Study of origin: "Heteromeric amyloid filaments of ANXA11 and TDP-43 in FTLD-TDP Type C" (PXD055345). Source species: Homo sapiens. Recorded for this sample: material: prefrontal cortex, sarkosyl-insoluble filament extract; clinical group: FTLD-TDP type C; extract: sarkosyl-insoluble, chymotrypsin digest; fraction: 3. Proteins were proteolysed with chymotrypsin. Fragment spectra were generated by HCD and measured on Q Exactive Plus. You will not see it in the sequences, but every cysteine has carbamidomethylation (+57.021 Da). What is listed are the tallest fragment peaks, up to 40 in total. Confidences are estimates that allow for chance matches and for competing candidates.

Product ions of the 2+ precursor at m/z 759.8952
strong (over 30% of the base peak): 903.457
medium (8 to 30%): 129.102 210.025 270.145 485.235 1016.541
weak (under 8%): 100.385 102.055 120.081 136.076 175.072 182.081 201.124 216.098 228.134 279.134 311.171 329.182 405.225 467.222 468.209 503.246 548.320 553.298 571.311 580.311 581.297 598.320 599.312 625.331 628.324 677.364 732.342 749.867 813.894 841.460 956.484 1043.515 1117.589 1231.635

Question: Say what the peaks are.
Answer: 182.08 y1 | 279.13 y2 | 548.32 y4 | 677.36 y5 | 903.46 y7 | 1016.54 y8 | 1117.59 y9 | 1231.64 y10 | 175.07 b2 | 503.25 b5 | 270.15 b3-H2O | 485.24 b5-H2O | 598.32 b6-H2O | 201.12 int SL | 216.10 int NT | 228.13 int LN | 311.17 int LNT-H2O | 329.18 int LNT | 625.33 int PEELR | 102.06 imm E | 136.08 imm Y

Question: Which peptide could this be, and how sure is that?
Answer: SSLNTLPEELRPY (confident, 99%)

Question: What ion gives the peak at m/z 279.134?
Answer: The signal at m/z 279.134 corresponds to y2, namely the last 2 residues (PY), charge 1+.